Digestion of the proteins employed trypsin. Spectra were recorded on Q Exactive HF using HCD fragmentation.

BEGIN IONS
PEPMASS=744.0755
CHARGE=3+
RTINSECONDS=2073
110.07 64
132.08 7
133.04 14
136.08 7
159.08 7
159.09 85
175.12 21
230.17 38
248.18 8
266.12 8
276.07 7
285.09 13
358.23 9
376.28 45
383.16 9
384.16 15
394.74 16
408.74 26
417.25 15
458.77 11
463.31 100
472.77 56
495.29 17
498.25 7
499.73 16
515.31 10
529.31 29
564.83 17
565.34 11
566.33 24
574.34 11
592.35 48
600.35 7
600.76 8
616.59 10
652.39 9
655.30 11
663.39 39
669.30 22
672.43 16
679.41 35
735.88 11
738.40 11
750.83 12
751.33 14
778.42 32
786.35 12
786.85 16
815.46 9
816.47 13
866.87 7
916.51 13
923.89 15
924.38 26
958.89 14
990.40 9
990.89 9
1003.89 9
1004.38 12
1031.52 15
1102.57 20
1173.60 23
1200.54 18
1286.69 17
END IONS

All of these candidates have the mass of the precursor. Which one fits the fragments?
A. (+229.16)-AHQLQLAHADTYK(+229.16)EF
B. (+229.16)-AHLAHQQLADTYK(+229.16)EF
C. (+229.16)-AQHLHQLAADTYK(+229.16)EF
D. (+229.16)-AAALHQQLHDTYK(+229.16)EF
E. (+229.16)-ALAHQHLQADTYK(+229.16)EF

Candidate C, (+229.16)-AQHLHQLAADTYK(+229.16)EF.

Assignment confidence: 98%
Matched peaks:
m/z 110.07: immonium H
m/z 472.77: b6²⁺
m/z 230.17: cleaved tag
m/z 679.41: b4
m/z 529.31: b7²⁺
m/z 408.74: b5²⁺
m/z 566.33: b3
m/z 1173.60: y8
m/z 1102.57: y7
m/z 564.83: b8²⁺
m/z 1286.69: y9
m/z 1031.52: y6
m/z 916.51: y5
m/z 816.47: b5
m/z 738.40: p-NH3³⁺
m/z 815.46: y4
m/z 652.39: y3
m/z 600.35: b9²⁺
m/z 136.08: immonium Y